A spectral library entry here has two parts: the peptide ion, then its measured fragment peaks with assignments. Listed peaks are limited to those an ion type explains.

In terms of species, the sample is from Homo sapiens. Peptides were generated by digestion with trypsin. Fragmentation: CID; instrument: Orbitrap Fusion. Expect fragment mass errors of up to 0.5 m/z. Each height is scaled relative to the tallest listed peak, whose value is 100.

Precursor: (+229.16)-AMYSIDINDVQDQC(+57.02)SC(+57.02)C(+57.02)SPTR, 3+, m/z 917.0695
373.21 89 y3
460.16 86 y4
620.16 61 y5
676.59 77 b10(2+)
699.89 65 y11(2+)
795.43 100 b5
796.43 58 b5 iso1
867.35 92 y7
868.26 58 y7 iso1
1023.45 97 b7
1027.35 65 y8
1253.47 69 y10-NH3
1270.48 61 y10
1351.74 80 b10
1352.69 81 b10 iso1
Chance of being right: 99%

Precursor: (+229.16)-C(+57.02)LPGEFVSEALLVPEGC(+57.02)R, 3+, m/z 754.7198
618.25 67 y5
619.20 6 y5 iso1
624.86 2 b9(2+)
660.38 26 b10(2+)
717.10 67 b11(2+)
773.50 62 b12(2+)
823.00 100 b13(2+)
830.35 8 y7
831.36 2 y7 iso1
943.56 4 y8
1032.48 3 b7
Chance of being right: 99%

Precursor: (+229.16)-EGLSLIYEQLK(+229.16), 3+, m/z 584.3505
365.17 2 b5(2+)
373.75 3 y4(2+)
376.21 68 y1
377.16 6 y1 iso1
455.35 5 y5(2+)
489.28 16 y2
490.30 2 y2 iso1
567.91 23 b8(2+)
578.47 19 parent-H2O(3+)
616.20 2 b4
617.34 10 y3
618.36 4 y3 iso1
631.93 25 b9(2+)
679.49 13 b10-H2O(2+)
688.53 100 b10(2+)
746.45 5 y4
842.49 21 b6
843.48 6 b6 iso1
909.42 2 y5
1005.53 6 b7
1006.46 2 b7 iso1
1134.56 2 b8
1262.65 2 b9
Chance of being right: 99%

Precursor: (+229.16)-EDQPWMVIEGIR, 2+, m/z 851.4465
331.24 7 a1
345.20 14 y3
359.18 9 b1
474.21 78 y4 or b2
574.26 7 a3
587.36 10 y5
602.32 26 b3
686.42 6 y6
817.37 8 y7
842.45 20 parent-H2O(2+)
885.35 9 b5
1003.46 7 y8
1004.52 5 y8 iso1
1016.34 18 b6
1017.22 5 b6 iso1
1100.55 47 y9
1101.54 6 y9 iso1
1115.49 22 b7
1210.61 11 b8-H2O or y10-H2O
1211.59 25 b8-NH3 or y10-NH3
1228.58 100 y10
1229.50 11 y10 iso1
1343.60 18 y11
1357.57 27 b9
1414.68 8 b10
1527.81 6 b11
Chance of being right: 99%

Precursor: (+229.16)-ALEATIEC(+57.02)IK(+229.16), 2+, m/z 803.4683
301.13 27 b1
376.25 50 y1
414.19 36 b2
489.26 21 y2
515.37 22 a3
543.34 76 b3
614.36 42 b4
649.42 62 y3
715.45 47 b5
778.37 52 y4
794.48 100 parent-H2O(2+)
810.45 23 b6-H2O
828.49 29 b6
891.48 42 y5
957.41 63 b7
992.55 44 y6
1063.56 89 y7
1117.44 39 b8
1192.67 46 y8
1230.57 24 b9
1305.70 47 y9
Chance of being right: 99%